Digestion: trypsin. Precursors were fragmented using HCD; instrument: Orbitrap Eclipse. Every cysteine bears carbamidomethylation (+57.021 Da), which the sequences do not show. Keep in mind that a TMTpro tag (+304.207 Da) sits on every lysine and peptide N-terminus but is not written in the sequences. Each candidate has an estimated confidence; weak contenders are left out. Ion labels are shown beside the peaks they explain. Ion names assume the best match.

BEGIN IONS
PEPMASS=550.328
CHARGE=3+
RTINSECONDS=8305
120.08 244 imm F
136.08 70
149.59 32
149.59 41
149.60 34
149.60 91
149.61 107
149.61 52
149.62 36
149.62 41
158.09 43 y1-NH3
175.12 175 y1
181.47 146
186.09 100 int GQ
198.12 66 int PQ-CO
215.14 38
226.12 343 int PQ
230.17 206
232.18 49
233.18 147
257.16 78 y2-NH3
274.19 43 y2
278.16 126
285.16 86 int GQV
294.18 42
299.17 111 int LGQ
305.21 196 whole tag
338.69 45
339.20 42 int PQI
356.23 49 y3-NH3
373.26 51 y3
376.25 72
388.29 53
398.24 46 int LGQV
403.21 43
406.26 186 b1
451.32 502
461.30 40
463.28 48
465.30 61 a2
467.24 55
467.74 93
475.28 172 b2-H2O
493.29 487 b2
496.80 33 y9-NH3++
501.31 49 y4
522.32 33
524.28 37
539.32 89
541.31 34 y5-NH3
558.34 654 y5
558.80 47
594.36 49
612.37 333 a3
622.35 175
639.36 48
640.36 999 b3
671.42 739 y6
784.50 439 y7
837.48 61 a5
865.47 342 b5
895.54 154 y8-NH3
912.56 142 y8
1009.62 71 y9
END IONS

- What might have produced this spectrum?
  1) TSFPQILGQVVR [firm]

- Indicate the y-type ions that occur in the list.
  y1, y2, y3, y4, y5, y6, y7, y8 and y9.

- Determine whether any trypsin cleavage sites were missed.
  Zero.

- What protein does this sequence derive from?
  GPI inositol-deacylase (Pgap1, Q3UUQ7, Mus musculus), residues 581 to 592.